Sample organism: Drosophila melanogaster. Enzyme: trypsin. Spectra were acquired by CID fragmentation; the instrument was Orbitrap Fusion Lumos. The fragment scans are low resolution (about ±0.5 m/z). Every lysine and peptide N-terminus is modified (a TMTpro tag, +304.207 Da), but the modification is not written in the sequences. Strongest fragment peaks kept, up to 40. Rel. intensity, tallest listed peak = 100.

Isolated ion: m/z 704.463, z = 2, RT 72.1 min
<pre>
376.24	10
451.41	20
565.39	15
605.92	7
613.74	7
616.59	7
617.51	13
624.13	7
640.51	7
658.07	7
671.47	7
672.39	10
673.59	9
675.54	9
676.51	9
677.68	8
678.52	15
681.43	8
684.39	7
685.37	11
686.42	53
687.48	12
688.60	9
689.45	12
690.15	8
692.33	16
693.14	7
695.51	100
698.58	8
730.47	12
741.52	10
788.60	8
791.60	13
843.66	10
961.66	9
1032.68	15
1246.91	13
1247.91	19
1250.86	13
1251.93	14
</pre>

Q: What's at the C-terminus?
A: Lysine, symbol K.

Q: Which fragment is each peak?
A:
m/z 451.41: y1 +K
m/z 565.39: y2 +N
m/z 678.52: y3 +L
m/z 791.60: y4 +L
m/z 961.66: y6 +GL
m/z 1032.68: y7 +A
m/z 376.24: b1 +A
m/z 617.51: b4 +AGL
m/z 730.47: b5 +L
m/z 843.66: b6 +L
m/z 695.51: precursor-H2O++

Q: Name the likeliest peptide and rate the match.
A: AAGLLLNK - firm, 99%

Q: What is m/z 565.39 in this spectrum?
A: That peak, m/z 565.39, is y2: the last 2 residues (NK), charge 1+.

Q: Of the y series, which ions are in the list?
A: y1, y2, y3, y4, y6 and y7.

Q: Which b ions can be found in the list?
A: b1, b4, b5 and b6.